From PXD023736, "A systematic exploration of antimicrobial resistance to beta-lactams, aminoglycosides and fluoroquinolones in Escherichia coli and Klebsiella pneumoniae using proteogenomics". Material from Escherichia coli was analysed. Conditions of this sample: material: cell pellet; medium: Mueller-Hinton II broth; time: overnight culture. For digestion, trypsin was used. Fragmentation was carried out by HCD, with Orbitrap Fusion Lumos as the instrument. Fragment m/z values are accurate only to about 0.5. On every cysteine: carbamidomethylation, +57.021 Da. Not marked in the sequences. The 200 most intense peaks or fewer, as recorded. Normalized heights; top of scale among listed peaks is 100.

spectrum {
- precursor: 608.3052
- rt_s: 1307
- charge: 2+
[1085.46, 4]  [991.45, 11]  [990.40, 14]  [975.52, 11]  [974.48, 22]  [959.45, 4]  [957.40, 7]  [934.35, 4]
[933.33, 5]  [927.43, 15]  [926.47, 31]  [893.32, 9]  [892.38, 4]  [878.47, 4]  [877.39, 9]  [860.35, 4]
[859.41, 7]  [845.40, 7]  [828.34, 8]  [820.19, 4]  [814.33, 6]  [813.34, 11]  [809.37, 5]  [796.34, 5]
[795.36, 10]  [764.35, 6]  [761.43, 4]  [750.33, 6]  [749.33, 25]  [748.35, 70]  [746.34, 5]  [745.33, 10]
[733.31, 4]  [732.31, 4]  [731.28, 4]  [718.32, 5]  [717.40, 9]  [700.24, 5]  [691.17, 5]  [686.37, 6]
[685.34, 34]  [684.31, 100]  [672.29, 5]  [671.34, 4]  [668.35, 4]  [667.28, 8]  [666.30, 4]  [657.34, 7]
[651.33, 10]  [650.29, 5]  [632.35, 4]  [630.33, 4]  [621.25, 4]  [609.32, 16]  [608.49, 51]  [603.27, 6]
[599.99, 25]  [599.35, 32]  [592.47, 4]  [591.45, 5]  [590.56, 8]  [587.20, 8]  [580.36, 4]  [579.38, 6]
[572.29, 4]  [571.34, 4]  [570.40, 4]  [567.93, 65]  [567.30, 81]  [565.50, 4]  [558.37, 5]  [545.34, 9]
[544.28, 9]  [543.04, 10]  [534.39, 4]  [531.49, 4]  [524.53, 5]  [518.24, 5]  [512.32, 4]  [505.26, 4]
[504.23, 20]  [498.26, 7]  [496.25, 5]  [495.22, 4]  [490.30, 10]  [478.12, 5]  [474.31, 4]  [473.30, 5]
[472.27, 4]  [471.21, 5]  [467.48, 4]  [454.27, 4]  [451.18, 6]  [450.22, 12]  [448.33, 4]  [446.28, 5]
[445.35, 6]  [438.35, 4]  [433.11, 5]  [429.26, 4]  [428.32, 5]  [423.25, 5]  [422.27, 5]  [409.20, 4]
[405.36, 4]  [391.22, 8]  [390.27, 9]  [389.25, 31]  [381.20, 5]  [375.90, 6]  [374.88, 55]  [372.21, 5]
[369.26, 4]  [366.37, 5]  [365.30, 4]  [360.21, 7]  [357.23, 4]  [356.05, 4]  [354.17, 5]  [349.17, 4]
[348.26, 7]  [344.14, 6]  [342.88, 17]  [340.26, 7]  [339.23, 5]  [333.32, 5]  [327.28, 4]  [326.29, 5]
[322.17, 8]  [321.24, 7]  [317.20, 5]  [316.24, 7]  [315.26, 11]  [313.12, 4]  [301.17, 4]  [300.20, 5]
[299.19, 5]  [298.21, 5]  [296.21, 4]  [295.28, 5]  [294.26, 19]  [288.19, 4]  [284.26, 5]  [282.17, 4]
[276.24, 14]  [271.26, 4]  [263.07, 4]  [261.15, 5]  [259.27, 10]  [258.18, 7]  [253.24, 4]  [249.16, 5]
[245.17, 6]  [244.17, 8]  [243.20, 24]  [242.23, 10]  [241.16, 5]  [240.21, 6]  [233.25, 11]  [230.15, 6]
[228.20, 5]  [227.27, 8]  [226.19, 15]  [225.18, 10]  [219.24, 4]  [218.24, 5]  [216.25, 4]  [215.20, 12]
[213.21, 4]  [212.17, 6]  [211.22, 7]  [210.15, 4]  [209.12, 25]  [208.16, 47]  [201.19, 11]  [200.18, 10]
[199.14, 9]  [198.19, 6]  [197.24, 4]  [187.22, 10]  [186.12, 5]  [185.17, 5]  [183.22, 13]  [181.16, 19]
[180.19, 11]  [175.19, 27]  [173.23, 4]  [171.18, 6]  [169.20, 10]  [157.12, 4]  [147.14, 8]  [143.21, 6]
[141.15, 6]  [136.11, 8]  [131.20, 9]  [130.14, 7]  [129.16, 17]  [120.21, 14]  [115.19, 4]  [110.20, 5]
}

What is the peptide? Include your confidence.
QPLEPM(+15.99)DITR [high]

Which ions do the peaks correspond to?
748.35: y6, 374.88: y6(2+), 208.16: b2-H2O, 599.35: parent-H2O(2+), 389.25: y3, 175.19: y1, 749.33: y6 M+1, 504.23: y4, 226.19: b2, 276.24: y2, 990.40: y8, 450.22: b4-H2O, 991.45: y8 M+1, 651.33: y5, 877.39: y7, 390.27: y3 M+1, 322.17: b3-NH3, 321.24: b3-H2O, 258.18: y2-H2O, 859.41: y7-H2O, 339.23: b3, 809.37: b7-H2O, 878.47: y7 M+1, 505.26: y4 M+1